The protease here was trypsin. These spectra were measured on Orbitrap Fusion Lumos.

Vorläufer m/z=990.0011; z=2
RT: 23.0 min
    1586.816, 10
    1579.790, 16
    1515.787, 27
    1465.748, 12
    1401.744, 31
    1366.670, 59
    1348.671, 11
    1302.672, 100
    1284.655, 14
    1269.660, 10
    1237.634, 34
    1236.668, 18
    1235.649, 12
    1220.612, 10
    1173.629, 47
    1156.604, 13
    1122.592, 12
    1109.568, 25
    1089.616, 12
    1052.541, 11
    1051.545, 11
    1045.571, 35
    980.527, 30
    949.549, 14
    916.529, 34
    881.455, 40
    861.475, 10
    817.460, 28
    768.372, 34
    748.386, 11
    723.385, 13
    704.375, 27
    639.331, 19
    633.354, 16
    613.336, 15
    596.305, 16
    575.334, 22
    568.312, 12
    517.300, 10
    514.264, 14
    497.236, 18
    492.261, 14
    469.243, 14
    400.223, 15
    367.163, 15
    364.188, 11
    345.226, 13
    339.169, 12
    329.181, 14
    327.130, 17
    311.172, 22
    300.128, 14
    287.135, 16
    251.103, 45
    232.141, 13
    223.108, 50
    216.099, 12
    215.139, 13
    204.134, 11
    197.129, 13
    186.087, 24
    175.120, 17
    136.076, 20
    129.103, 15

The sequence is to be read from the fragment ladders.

With a charge of 2+, the precursor at m/z 990.0011 amounts to 1977.988 Da as a neutral molecule.

The y-ion series, read from the C-terminus, with a start of 19.018 (water plus a proton):
y1 175.120: +156.102 = R
y2 232.141: +57.021 = G
y3 345.226: +113.085 = L/I
y4 492.261: +147.035 = M(+15.99)
y5 639.331: +147.070 = F
y6 768.372: +129.041 = E
y7 881.455: +113.083 = L/I
y8 980.527: +99.072 = V
y9 1109.568: +129.041 = E
y10 1237.634: +128.066 = Q
y11 1366.670: +129.036 = E
y12 1465.748: +99.078 = V
y13 1579.790: +114.042 = N
The whole peptide (MH+) lies 399.20 above the last y ion, matching a gap (residues unknown)

Start at 1.007 (a proton) and follow the b series from the N-terminus:
b2 215.139: +214.132 = possibly L/I + T
b3 329.181: +114.042 = N
b4 400.223: +71.042 = A
b5 514.264: +114.041 = N
b6 613.336: +99.072 = V

These singly charged ions give only part of the sequence: {214.132}NANVEQEVLEFM[Oxidation]LGR. Mass does not tell L from I, so L stands for either.

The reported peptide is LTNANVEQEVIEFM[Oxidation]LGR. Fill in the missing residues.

214.132: LT, 214.132 by calculation
Its calculated mass is 1977.983 Da, and the precursor gives 1977.988.

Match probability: 99%
Peak assignments: 175.120 is y(1); 197.129 is b(2)-H2O; 215.139 is b(2); 232.141 is y(2); 287.135 is int. TNA; 311.172 is b(3)-H2O; 329.181 is b(3); 345.226 is y(3); 400.223 is b(4); 492.261 is y(4); 497.236 is b(5)-NH3; 514.264 is b(5); 575.334 is y(5)-CH4SO; 596.305 is b(6)-NH3; 613.336 is b(6); 639.331 is y(5); 704.375 is y(6)-CH4SO; 768.372 is y(6); 817.460 is y(7)-CH4SO; 881.455 is y(7); 916.529 is y(8)-CH4SO; 980.527 is y(8); 1045.571 is y(9)-CH4SO; 1109.568 is y(9); 1173.629 is y(10)-CH4SO; 1220.612 is y(10)-NH3; 1237.634 is y(10); 1302.672 is y(11)-CH4SO; 1348.671 is y(11)-H2O; 1366.670 is y(11); 1401.744 is y(12)-CH4SO; 1465.748 is y(12); 1515.787 is y(13)-CH4SO; 1579.790 is y(13); 1586.816 is y(14)-CH4SO
Likely interfering peptide: SYISYQFNLLDSDKVGK [z=2] - 204.134 is y(2); 251.103 is b(2); 364.188 is b(3); 633.354 is y(6); 748.386 is y(7); 861.475 is y(8)